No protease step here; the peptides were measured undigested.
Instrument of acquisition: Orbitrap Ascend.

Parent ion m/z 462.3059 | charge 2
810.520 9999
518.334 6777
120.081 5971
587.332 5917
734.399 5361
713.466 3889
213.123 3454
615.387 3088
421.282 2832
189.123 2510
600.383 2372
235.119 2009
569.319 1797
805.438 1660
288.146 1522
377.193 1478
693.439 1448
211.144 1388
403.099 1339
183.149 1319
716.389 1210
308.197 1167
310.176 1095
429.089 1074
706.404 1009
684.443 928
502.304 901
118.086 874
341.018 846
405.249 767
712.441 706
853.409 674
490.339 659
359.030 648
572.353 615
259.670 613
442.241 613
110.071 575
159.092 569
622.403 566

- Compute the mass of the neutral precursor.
  922.597 Da [(m/z − 1.00728) × 2].

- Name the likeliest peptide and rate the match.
  LPLARLAAV
Reliability: near certain, 98%

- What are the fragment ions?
  - y1, 118.086
- y2, 189.123
- y6, 600.383
- y7, 713.466
- y8, 810.520
- b2, 211.144
- a2, 183.149
- internal PLARLA, 622.403
Probably co-isolated: HPAAPLFAV (2+, m/z 461.76): b2 235.119, b4 377.193, b6 587.332, b7 734.399, b8 805.438